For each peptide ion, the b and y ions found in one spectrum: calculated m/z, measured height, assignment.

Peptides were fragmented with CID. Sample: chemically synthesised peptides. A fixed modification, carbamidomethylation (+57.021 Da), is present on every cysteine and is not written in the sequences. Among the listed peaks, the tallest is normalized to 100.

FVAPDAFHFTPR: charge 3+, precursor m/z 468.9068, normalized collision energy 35
136.59 1 y2++
175.12 1 y1
187.11 1 y3++
247.14 22 b2
272.17 1 y2
318.18 5 b3
329.18 1 y5++
373.22 1 y3
402.71 1 y6++
415.23 1 b4
438.23 4 y7++
443.22 1 b8++
495.74 1 y8++
516.75 1 b9++
520.29 1 y4
530.26 1 b5
544.27 20 y9++
567.27 1 b10++
579.79 100 y10++
601.30 1 b6
615.80 1 b11++
629.32 4 y11++
657.35 1 y5
748.37 1 b7
804.42 1 y6
875.45 1 y7
885.43 1 b8
990.48 1 y8
1032.49 1 b9
1087.53 1 y9
1133.54 1 b10

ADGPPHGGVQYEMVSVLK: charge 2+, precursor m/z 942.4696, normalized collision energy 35
341.15 1 b4
359.27 1 y3
438.20 1 b5
446.30 5 y4
540.25 1 b11++
545.37 1 y5
575.26 3 b6
598.32 1 y10++
604.77 2 b12++
626.83 1 y11++
632.28 3 b7
655.34 1 y12++
670.29 2 b13++
676.41 3 y6
689.30 1 b8
719.82 2 b14++
723.87 2 y13++
763.34 3 b15++
772.40 3 y14++
788.37 3 b9
805.45 2 y7
812.87 1 b16++
820.93 12 y15++
849.44 100 y16++
869.42 3 b17++
916.43 2 b10
968.51 2 y8
1079.49 2 b11
1096.57 4 y9
1195.64 1 y10
1208.53 3 b12
1252.66 6 y11
1309.68 11 y12
1339.57 2 b13
1438.64 4 b14
1446.74 3 y13
1525.67 1 b15
1543.79 5 y14
1624.74 2 b16
1640.85 1 y15
1737.83 1 b17

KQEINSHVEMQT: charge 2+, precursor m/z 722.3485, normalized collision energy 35
248.12 2 y2
257.16 1 b2
379.16 2 y3
386.20 1 b3
416.19 4 y7++
419.21 1 b7++
473.21 2 y8++
499.29 3 b4
508.21 2 y4
533.27 12 b9++
594.27 4 y10++
598.79 24 b10++
607.28 23 y5
613.33 8 b5
658.30 20 y11++
662.82 100 b11++
700.36 25 b6
744.33 4 y6
831.37 5 y7
837.42 9 b7
936.49 17 b8
945.41 6 y8
1058.49 2 y9
1065.53 15 b9
1187.54 3 y10
1196.57 11 b10
1315.59 6 y11
1324.63 1 b11

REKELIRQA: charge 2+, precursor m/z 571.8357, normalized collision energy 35
218.11 1 y2
272.15 1 b4++
286.15 11 b2
328.69 2 b5++
374.21 8 y3
385.23 1 b6++
414.25 16 b3
463.28 90 b7++
487.30 8 y4
493.79 21 y8++
527.31 100 b8++
543.29 30 b4
600.38 47 y5
656.37 5 b5
729.43 10 y6
769.46 26 b6
857.52 18 y7
925.56 5 b7
986.56 13 y8
1053.62 1 b8

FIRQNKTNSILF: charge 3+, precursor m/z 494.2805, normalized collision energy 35
166.09 14 y1
261.16 1 b2
273.16 1 b4++
279.17 10 y2
330.18 1 b5++
392.25 3 y3
394.23 1 b6++
411.74 1 y7++
417.26 1 b3
444.76 1 b7++
468.76 1 y8++
479.29 2 y4
501.78 1 b8++
532.79 1 y9++
545.29 1 b9++
545.32 1 b4
593.33 3 y5
601.84 34 b10++
658.38 100 b11++
659.36 66 b5
667.38 1 y11++
694.38 1 y6
787.46 1 b6
822.47 1 y7
888.51 1 b7
1089.58 1 b9

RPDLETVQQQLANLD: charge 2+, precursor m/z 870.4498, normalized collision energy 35
247.13 1 y2
254.16 1 b2
361.17 2 y3
369.19 1 b3
406.22 1 b7++
432.21 2 y4
470.25 1 b8++
482.27 1 b4
534.28 1 b9++
545.29 4 y5
598.31 2 b10++
611.31 5 b5
654.85 10 b11++
673.35 4 y6
690.37 10 b12++
712.36 4 b6
747.39 18 b13++
801.41 4 y7
803.93 100 b14++
811.43 16 b7
929.47 9 y8
939.49 9 b8
1028.54 2 y9
1067.55 8 b9
1129.58 3 y10
1195.61 10 b10
1258.63 1 y11
1308.69 14 b11
1371.71 1 y12
1379.73 13 b12
1486.74 1 y13
1493.77 1 b13

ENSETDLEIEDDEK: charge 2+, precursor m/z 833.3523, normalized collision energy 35
244.09 3 b2
276.16 6 y2
331.12 2 b3
391.18 7 y3
439.19 1 y7++
460.17 5 b4
495.73 1 y8++
506.21 42 y4
553.25 1 y9++
561.22 3 b5
603.77 1 y10++
635.25 100 y5
668.29 3 y11++
676.24 8 b6
711.81 10 y12++
748.34 99 y6
768.83 1 y13++
789.33 26 b7
877.38 89 y7
918.37 19 b8
990.46 35 y8
1031.45 19 b9
1105.49 51 y9
1160.50 9 b10
1206.54 53 y10
1275.52 6 b11
1335.58 8 y11
1390.55 6 b12
1422.61 17 y12
1519.59 5 b13

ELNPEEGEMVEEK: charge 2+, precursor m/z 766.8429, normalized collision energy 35
243.13 4 b2
276.16 7 y2
357.18 13 b3
405.20 16 y3
411.19 1 y7++
454.23 1 b4
504.27 11 y4
540.23 12 y9++
583.27 2 b5
588.76 86 y10++
635.31 16 y5
645.78 60 y11++
702.32 13 y12++
712.31 7 b6
769.34 1 b7
821.37 48 y7
898.38 3 b8
950.41 18 y8
1029.42 4 b9
1079.46 4 y9
1128.49 9 b10
1176.51 100 y10
1257.53 13 b11
1290.55 17 y11
1386.57 3 b12
1403.64 2 y12

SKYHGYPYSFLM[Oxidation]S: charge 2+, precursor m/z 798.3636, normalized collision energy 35
253.09 6 y2
366.17 6 y3
379.20 1 b3
417.20 1 b7++
513.24 4 y4
516.26 12 b4
542.25 1 b9++
573.28 5 b5
600.27 5 y5
609.27 1 y10++
615.78 5 b10++
672.32 21 b11++
736.34 69 b6
745.84 100 b12++
754.85 4 y12++
763.33 2 y6
833.39 2 b7
860.39 59 y7
996.46 18 b8
1023.45 5 y8
1080.47 13 y9
1083.49 10 b9
1217.53 4 y10
1230.56 16 b10
1343.64 27 b11
1380.59 5 y11
1490.68 1 b12

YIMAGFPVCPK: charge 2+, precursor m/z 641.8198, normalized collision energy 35
244.17 6 y2
277.15 43 b2
300.66 1 y5++
374.20 1 y6++
402.71 1 y7++
404.20 8 y3
408.20 19 b3
438.23 1 y8++
479.23 22 b4
503.26 2 y4
503.75 32 y9++
536.25 14 b5
560.29 3 y10++
600.32 91 y5
683.32 46 b6
747.39 33 y6
780.37 1 b7
804.41 94 y7
875.44 58 y8
879.44 6 b8
1006.48 100 y9
1039.47 15 b9
1119.57 1 y10
1136.53 1 b10

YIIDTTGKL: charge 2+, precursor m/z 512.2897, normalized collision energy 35
209.64 1 y4++
260.16 1 y5++
260.20 1 y2
277.15 34 b2
317.22 3 y3
374.22 1 y7++
390.24 7 b3
418.27 3 y4
430.76 1 y8++
446.74 7 b8++
505.27 3 b4
519.31 4 y5
606.31 3 b5
634.34 24 y6
707.36 2 b6
747.42 100 y7
764.38 2 b7
860.51 3 y8
892.48 9 b8